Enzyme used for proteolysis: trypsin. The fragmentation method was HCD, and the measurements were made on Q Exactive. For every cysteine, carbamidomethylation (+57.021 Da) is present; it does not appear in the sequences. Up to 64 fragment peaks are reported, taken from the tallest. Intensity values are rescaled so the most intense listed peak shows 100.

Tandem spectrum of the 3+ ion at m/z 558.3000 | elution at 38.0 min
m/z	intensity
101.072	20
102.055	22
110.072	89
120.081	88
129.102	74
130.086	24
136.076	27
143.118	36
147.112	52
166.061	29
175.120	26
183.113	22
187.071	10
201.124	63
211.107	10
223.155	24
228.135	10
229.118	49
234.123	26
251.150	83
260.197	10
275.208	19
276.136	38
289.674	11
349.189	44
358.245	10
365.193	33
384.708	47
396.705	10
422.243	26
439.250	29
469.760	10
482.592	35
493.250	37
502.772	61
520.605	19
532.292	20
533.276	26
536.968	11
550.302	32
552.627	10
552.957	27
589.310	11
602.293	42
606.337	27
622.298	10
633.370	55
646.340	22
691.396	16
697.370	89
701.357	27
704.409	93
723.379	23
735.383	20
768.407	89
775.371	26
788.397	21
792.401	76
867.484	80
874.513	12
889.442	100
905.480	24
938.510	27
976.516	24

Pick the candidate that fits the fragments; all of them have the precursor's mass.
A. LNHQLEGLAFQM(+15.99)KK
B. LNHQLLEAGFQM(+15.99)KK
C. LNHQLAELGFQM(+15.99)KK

Answer: A
Matched ions (b and y): 20 for A, 12 for B and 13 for C.

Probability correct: 99%
Peaks accounted for: 101.072 [Imm-Q]; 102.055 [Imm-E]; 110.072 [Imm-H]; 120.081 [Imm-F]; 129.102 [y1-H2O]; 130.086 [y1-NH3]; 147.112 [y1]; 187.071 [EG internal]; 211.107 [b2-NH3]; 228.135 [b2]; 275.208 [y2]; 276.136 [FQ internal]; 349.189 [y5^2]; 358.245 [y3-CH4SO]; 365.193 [b3]; 384.708 [y6^2]; 396.705 [b7^2]; 422.243 [y3]; 469.760 [y8^2]; 482.592 [y12^3]; 493.250 [b4]; 520.605 [y13^3]; 532.292 [y4-H2O]; 533.276 [y4-NH3]; 536.968 [p-CH4SO^3]; 550.302 [y4]; 552.627 [p-NH3^3]; 589.310 [b5-NH3]; 606.337 [b5]; 633.370 [y5-CH4SO]; 646.340 [y11-NH3^2]; 697.370 [y5]; 704.409 [y6-CH4SO]; 723.379 [y12^2]; 735.383 [b6]; 768.407 [y6]; 775.371 [b7-NH3]; 792.401 [b7]; 874.513 [y8-CH4SO]; 905.480 [b8]; 938.510 [y8]; 976.516 [b9]